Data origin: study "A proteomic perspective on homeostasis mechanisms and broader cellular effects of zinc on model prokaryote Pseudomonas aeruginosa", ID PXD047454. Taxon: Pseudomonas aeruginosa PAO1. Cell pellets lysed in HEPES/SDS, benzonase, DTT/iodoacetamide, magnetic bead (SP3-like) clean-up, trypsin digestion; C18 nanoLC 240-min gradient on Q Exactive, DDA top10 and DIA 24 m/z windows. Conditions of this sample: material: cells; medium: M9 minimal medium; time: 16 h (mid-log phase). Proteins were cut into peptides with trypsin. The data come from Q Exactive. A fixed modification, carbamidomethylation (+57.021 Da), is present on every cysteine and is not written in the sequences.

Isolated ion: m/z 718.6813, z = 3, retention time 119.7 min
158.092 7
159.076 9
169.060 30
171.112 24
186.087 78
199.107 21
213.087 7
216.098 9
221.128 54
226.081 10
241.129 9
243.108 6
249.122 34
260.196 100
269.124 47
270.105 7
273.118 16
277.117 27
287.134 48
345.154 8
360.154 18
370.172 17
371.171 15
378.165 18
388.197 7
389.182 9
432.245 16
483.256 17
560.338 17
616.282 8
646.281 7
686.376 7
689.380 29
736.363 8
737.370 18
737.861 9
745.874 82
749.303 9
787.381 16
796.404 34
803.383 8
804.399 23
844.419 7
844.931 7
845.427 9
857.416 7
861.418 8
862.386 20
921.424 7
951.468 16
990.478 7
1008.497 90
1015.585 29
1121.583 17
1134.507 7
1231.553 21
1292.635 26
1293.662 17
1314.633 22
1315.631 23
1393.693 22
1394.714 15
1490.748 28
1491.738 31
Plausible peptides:
1. ANTFETPTGNLGFDEKGDLK: 99%
Formula: C94H144N24O34 | Monoisotopic mass: 2153.0277 Da | Precursor mass error: -2.6 ppm | Intensity explained: 76% | Bond coverage: 14 of 19 | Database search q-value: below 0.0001 | From protein: Leucine-, isoleucine-, valine-, threonine-, and alanine-binding protein (braC, P21175) | Position in protein: 335-354 | Precursor neutral mass: 2153.022 Da | Order not fixed by the main ion series: A1-N2, F4-E5, G9-N10, G17-D18, L19-K20
Labelled peaks:
260.196  y2 +LK
432.245  y4 +GD
560.338  y5 +K
689.380  y6 +E
804.399  y7 +D
951.468  y8 +F
1008.497  y9 +G
1121.583  y10 +L
1292.635  y12 +GN
1393.693  y13 +T
1490.748  y14 +P
745.874  y14++
796.404  y15++ +T
186.087  b2 +AN
287.134  b3 +T
862.386  b8
787.381  y7-NH3
990.478  y9-H2O
737.370  y14-NH3++
169.060  b2-NH3
269.124  b3-H2O
270.105  b3-NH3
646.281  b6-H2O
158.092  a2
159.076  internal TG
171.112  internal LG
199.107  internal TP
216.098  internal NT
221.128  internal TF-CO
249.122  internal TF
273.118  internal TGN
277.117  internal FE
360.154  internal TFE-H2O
370.172  internal PTGN
378.165  internal TFE
483.256  internal PTGNL